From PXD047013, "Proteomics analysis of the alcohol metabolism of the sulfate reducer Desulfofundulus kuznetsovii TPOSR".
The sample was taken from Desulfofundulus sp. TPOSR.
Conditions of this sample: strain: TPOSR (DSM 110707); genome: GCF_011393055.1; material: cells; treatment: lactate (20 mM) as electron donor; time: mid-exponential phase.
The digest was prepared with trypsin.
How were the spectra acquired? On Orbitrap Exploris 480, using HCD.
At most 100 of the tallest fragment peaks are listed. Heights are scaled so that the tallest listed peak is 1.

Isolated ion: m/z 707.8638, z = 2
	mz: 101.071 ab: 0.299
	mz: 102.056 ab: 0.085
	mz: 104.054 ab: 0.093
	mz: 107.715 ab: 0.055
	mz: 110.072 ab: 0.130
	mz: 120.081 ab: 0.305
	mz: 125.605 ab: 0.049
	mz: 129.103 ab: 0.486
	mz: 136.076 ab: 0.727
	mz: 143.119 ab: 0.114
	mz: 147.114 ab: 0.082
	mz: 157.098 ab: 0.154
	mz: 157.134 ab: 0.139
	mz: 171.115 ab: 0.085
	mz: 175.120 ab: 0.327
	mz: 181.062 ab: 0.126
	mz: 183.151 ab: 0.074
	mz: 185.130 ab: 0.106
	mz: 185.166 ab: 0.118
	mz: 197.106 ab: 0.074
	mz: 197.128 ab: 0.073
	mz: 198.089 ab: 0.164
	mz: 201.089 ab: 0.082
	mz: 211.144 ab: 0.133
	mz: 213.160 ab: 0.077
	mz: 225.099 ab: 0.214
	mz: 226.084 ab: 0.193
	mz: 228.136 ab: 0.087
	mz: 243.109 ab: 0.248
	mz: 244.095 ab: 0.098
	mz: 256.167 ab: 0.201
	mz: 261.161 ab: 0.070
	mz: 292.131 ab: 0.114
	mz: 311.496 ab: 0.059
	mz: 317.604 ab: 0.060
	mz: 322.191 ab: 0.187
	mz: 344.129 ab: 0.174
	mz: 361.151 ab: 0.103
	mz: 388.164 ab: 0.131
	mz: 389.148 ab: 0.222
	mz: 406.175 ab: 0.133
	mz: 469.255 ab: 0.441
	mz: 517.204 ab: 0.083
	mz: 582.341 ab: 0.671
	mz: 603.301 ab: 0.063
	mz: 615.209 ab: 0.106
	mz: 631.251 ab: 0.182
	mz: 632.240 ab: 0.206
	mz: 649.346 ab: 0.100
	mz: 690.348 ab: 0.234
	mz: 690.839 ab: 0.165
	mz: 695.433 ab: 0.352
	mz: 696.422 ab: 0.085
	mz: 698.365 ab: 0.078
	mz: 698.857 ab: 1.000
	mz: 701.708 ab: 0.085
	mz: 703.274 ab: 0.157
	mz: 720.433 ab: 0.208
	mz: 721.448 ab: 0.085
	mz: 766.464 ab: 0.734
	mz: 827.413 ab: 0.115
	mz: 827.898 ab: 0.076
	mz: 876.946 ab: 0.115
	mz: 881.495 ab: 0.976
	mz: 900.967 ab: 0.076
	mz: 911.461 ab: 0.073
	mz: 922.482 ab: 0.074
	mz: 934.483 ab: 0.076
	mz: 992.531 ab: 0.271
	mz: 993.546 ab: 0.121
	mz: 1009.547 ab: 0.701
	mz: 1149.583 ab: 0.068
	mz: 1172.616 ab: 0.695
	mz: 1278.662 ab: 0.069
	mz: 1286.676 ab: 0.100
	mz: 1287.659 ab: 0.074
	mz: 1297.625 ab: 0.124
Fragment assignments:
m/z 175.120: y1
m/z 322.191: y2
m/z 469.255: y3
m/z 582.341: y4
m/z 695.433: y5
m/z 766.464: y6
m/z 881.495: y7
m/z 1009.547: y8
m/z 1172.616: y9
m/z 1286.676: y10
m/z 243.109: b2
m/z 406.175: b3
m/z 992.531: y8-NH3
m/z 225.099: b2-H2O
m/z 226.084: b2-NH3
m/z 388.164: b3-H2O
m/z 389.148: b3-NH3
m/z 517.204: b4-NH3
m/z 631.251: b5-H2O
m/z 632.240: b5-NH3
m/z 703.274: b6-NH3
m/z 101.071: a1
m/z 698.857: prec-H2O²⁺
m/z 157.134: internal AI-CO
m/z 185.130: internal AI
m/z 244.095: internal QD
m/z 261.161: internal LF
m/z 292.131: internal YQ
m/z 120.081: F immonium
m/z 136.076: Y immonium
Assignment: QNYQDAILFFR [0.99]
Chemical formula: C66H95N17O18; Explained intensity: 66%; Bond coverage: 10 of 10; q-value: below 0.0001; Measured neutral mass: 1413.713 Da